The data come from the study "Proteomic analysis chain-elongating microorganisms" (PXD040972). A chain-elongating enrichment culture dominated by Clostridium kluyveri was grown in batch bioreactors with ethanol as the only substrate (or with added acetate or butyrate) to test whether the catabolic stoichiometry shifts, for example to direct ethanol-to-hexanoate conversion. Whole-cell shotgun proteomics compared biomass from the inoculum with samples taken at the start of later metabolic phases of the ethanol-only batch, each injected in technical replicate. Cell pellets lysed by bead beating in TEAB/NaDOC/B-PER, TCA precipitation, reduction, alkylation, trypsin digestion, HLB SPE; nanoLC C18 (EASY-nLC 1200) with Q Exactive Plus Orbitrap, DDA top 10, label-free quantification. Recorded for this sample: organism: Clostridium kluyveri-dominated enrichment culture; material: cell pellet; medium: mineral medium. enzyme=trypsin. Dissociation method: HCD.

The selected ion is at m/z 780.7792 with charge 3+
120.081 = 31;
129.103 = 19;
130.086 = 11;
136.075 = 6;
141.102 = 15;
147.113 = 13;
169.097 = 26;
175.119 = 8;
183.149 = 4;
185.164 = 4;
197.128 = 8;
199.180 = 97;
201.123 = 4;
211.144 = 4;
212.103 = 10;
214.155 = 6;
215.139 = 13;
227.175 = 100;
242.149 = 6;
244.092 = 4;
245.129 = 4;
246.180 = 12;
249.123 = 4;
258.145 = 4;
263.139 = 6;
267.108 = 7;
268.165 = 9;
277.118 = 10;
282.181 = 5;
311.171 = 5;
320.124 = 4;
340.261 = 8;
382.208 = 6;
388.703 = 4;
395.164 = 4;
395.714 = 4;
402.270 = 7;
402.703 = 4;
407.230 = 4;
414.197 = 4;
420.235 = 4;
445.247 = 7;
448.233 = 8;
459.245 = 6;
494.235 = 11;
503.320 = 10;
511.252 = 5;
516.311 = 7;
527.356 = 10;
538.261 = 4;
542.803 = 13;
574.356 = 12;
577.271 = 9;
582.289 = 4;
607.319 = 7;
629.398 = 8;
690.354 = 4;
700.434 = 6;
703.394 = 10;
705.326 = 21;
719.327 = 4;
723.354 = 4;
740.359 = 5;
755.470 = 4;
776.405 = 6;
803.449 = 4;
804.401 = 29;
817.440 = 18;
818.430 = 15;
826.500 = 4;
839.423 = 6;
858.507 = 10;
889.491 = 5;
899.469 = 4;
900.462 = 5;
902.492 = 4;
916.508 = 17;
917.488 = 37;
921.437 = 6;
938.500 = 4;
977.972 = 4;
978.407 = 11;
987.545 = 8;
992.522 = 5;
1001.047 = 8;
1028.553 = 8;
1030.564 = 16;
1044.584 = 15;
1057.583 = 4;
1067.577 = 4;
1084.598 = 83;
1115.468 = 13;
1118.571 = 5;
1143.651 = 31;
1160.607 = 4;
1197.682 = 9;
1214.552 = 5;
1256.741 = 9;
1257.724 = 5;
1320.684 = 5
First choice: LLLPNVHEQVIPAVNEATGVVK
Confidence in the match: near certain
PTMs: none; Formula: C106H178N28O31; Error: -2.4 ppm; Backbone bonds with an ion: 13 of 21; Residues the ladder does not order: P4-Q9, A13-V14, G19-V20
Fragment ions:
- 227.175: b2
- 199.180: a2
- 1084.598: y11
- 1143.651: b10
- 169.097: PA internal
- 705.326: PNVHEQ internal
- 129.103: y1-H2O
- 817.440: y8
- 1044.584: b9
- 141.102: PA-CO internal
- 147.113: y1
- 542.803: y11²⁺
- 246.180: y2
- 574.356: y6
- 130.086: y1-NH3
- 494.235: VHEQ internal
- 503.320: y5
- 212.103: PN internal
- 703.394: y7
- 1197.682: y12
- 577.271: PNVHE internal
- 268.165: PAV internal
- 1256.741: b11
- 987.545: y10
- 1001.047: y19²⁺
- 340.261: b3
- 448.233: PNVH internal
- 267.108: HE internal
- 402.270: y4
- 382.208: PAVN internal
- 311.171: PNV internal
- 282.181: IPA internal
- 511.252: PAVNE internal
- 992.522: y19-NH3²⁺
- 582.289: PAVNEA internal
- 1067.577: y11-NH3
- 244.092: NE internal
- 183.149: LP-CO internal
- 258.145: TGV internal
- 395.164: HEQ internal
- 414.197: AVNE internal
- 211.144: LP internal
- 1057.583: y20²⁺